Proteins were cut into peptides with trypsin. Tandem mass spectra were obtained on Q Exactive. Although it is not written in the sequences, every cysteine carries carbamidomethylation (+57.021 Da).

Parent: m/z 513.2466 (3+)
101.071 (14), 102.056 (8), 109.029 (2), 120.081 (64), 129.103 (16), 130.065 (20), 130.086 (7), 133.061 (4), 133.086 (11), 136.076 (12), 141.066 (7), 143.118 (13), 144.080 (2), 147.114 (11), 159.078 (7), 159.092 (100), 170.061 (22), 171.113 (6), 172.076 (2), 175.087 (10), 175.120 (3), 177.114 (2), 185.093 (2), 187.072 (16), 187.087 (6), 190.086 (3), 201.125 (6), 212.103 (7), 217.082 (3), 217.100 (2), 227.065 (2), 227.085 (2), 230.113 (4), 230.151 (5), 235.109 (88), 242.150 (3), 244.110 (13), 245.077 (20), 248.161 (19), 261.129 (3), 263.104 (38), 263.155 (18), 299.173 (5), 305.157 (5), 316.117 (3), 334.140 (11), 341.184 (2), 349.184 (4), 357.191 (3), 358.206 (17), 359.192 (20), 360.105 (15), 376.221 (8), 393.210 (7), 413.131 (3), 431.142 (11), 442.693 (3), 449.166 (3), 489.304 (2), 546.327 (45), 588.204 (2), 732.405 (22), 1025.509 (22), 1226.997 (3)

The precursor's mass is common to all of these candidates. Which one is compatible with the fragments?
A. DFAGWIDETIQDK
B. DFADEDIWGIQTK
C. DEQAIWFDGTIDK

B, DFADEDIWGIQTK. In terms of matched b and y ions, the counts are 3 for A, 9 for B and 2 for C.

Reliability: 99%
Assignments: imm. W 159.092, a2 235.109, imm. F 120.081, y5 546.327, b2 263.104, y6 732.405, internal-DE 245.077, y3-NH3 359.192, y2 248.161, y3-H2O 358.206, y1-H2O 129.103, internal-AD 187.072, internal-DED 360.105, imm. Q 101.071, internal-GI-CO 143.118, internal-WG 244.110, b3 334.140, y1 147.114, internal-ADED 431.142, y3 376.221, imm. E 102.056, internal-QT-H2O 212.103, internal-AD-CO 159.078, y1-NH3 130.086, internal-GI 171.113, y2-H2O 230.151, internal-GIQ 299.173, internal-QT 230.113, internal-DE-CO 217.082, internal-ADE 316.117, b4 449.166, internal-IQ 242.150, internal-IWG 357.191, y4 489.304, internal-DE-H2O 227.065